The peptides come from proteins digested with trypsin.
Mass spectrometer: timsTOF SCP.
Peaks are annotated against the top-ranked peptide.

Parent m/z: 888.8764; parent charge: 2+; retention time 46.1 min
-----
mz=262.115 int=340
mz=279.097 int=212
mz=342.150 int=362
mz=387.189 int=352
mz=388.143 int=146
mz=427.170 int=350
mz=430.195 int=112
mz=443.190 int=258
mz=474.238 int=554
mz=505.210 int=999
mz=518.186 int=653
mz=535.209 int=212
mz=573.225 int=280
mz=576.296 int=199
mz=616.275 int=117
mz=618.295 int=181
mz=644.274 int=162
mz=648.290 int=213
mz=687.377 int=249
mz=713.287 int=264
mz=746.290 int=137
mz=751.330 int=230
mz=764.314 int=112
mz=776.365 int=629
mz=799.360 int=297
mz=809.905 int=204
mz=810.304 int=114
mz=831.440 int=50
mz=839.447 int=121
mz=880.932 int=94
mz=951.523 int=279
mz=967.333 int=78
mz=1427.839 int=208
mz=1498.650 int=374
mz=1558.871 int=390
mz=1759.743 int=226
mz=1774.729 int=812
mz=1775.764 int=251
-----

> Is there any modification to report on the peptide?
Modifications to report: none.

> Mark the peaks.
342.15	y_2
505.21	y_3
618.30	y_4
776.37	y_6
1498.65	y_12
279.10	b_2
573.23	b_4
644.27	b_5

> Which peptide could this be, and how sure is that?
YDFFANNEGTLYWH
ID confidence: almost certain